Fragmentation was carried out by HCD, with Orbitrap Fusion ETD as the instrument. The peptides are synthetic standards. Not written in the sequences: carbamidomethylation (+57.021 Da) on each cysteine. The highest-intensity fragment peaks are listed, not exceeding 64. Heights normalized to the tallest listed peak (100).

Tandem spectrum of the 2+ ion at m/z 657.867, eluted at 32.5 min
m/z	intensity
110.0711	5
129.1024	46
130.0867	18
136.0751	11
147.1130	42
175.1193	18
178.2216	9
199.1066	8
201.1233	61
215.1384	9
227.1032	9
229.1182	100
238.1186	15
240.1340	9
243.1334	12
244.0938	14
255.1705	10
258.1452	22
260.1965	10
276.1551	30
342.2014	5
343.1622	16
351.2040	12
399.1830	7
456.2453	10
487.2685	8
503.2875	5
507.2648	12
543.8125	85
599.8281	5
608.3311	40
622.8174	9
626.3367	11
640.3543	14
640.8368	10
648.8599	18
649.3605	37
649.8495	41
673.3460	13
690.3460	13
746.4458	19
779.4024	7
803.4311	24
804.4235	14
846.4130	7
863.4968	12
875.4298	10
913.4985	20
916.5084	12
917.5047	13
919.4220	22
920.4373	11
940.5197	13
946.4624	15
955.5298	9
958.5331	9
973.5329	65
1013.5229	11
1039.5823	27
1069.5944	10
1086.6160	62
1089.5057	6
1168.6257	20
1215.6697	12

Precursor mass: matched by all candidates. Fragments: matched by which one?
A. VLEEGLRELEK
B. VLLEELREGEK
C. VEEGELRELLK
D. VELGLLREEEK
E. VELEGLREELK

Result: D, VELGLLREEEK. b and y ions matched to peaks: 9 for A, 6 for B, 8 for C, 15 for D and 11 for E.

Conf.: 0.99
Explained peaks:
* 129.1024 = y1-H2O
* 130.0867 = y1-NH3
* 147.1130 = y1
* 201.1233 = a2
* 215.1384 = int EL-CO
* 229.1182 = b2
* 243.1334 = int EL
* 258.1452 = y2-H2O
* 276.1551 = y2
* 342.2014 = b3
* 487.2685 = y8++
* 543.8125 = y9++
* 599.8281 = y10-NH3++
* 608.3311 = y10++
* 648.8599 = precursor-H2O++
* 649.3605 = precursor-NH3++
* 690.3460 = y5
* 803.4311 = y6
* 804.4235 = y6 isotope
* 916.5084 = y7
* 917.5047 = y7 isotope
* 955.5298 = y8-H2O
* 973.5329 = y8
* 1039.5823 = b9
* 1069.5944 = y9-NH3
* 1086.6160 = y9
* 1168.6257 = b10
* 1215.6697 = y10